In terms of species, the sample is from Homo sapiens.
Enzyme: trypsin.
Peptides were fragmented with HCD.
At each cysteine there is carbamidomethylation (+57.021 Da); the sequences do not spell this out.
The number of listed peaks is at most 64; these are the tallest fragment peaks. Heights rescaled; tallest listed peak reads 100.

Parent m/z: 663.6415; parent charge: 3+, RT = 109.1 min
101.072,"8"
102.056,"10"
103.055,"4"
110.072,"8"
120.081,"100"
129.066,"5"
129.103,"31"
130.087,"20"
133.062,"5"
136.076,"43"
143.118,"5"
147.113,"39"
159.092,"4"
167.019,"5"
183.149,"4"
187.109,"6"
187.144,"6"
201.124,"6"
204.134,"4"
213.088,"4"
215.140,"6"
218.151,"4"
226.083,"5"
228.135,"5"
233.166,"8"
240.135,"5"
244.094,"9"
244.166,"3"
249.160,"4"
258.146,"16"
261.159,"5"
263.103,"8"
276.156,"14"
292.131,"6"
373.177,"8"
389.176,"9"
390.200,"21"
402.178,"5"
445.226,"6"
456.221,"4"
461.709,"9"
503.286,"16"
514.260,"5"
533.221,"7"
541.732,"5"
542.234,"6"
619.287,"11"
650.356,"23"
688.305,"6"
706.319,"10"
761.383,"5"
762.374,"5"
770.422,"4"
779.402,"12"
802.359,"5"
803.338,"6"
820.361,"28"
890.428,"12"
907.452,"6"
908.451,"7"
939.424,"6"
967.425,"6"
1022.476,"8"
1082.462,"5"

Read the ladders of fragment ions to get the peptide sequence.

The precursor sits at m/z 663.6415 with charge 3+, so the neutral mass is 1987.903 Da.

Beginning at water plus a proton (19.018), read the y ions from the C-terminus:
y1 147.113: +128.095 = K
y2 276.156: +129.043 = E
y3 390.200: +114.044 = N
y4 503.286: +113.086 = L/I
y5 650.356: +147.070 = F
y6 779.402: +129.046 = E
y7 907.452: +128.050 = Q
y8 1022.476: +115.024 = D
Delta mass, final y ion to intact peptide (MH+): 966.43 = a stretch of undetermined residues

b ions: N-terminus first, starting mass one proton (1.007):
b ion 456.221: +455.214 = a stretch of undetermined residues
b ion 619.287: +163.066 = Y
b ion 706.319: +87.032 = S
b ion 820.361: +114.042 = N
b ion 967.425: +147.064 = F
b ion 1082.462: +115.037 = D

From these steps alone: <gap 455.214>YSNFDQEFLNEK. Read L as L or I.

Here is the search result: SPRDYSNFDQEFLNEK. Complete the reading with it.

The gap of 455.214 is SPRD, calculated 455.213.
The whole peptide comes to 1987.891 Da, against 1987.903 measured.

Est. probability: 0.99
Matched peaks:
147.113,y1
276.156,y2
390.200,y3
503.286,y4
650.356,y5
779.402,y6
907.452,y7
1022.476,y8
456.221,b4
619.287,b5
706.319,b6
820.361,b7
967.425,b8
1082.462,b9
541.732,b9++
129.103,y1-H2O
130.087,y1-NH3
258.146,y2-H2O
373.177,y3-NH3
761.383,y6-H2O
762.374,y6-NH3
890.428,y7-NH3
445.226,y7-H2O++
688.305,b6-H2O
802.359,b7-H2O
803.338,b7-NH3
533.221,b9-NH3++
228.135,internal-LN
233.166,internal-FL-CO
244.094,internal-DQ
261.159,internal-FL
263.103,internal-FD
101.072,imm(Q)
102.056,imm(E)
120.081,imm(F)
136.076,imm(Y)
542.234,b9++ iso1
908.451,y7 iso1